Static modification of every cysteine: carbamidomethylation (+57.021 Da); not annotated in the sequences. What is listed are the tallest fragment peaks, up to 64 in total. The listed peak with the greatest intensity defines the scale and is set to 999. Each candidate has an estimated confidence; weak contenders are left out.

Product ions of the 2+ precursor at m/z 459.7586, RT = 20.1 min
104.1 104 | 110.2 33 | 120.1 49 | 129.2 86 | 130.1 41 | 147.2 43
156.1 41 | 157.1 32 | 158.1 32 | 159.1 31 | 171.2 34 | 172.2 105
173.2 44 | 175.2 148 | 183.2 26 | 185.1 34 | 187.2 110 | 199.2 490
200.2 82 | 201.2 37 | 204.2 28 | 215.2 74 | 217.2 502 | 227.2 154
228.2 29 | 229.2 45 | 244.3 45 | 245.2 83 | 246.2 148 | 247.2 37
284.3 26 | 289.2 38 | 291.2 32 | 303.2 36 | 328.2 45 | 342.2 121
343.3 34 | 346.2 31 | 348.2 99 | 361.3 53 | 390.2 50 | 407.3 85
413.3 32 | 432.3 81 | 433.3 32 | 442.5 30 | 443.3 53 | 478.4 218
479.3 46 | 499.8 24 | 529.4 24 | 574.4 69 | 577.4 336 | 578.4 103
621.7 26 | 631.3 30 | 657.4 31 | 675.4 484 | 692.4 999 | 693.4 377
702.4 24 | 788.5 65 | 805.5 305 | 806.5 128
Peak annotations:
175.2,y1 +R
407.3,y3 +TM
478.4,y4 +A
577.4,y5 +V
692.4,y6 +D
805.5,y7 +L
227.2,b2 +IL
342.2,b3 +D
390.2,y3-NH3
788.5,y7-NH3
199.2,a2
413.3,a4
104.1,M immonium
479.3,y4 isotope
578.4,y5 isotope
693.4,y6 isotope
806.5,y7 isotope
Peptide call: ILDVATMR
Confidence in the match: 99%
Calculated mass: 917.5004 Da; Explained intensity: 54%; Taxon: Nitrosopumilus maritimus; Neutral mass: 917.503 Da; Order taken from the database: T6-M7

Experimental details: Sample species: Nitrosopumilus maritimus SCM1. The study asks how growth temperature and iron availability interact to shape iron requirements and iron use efficiency in the marine ammonia-oxidizing archaeon Nitrosopumilus maritimus SCM1. Cultures were grown at 23, 27 and 32 °C under low-iron (250 nM) and high-iron (1.25 µM) conditions, and whole-cell proteomes were compared. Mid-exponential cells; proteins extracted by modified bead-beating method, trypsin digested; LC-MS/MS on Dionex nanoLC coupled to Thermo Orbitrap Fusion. Protein digestion was performed with trypsin. Analysis was carried out on Orbitrap Fusion. MS2 resolution: low (0.5 m/z tolerance).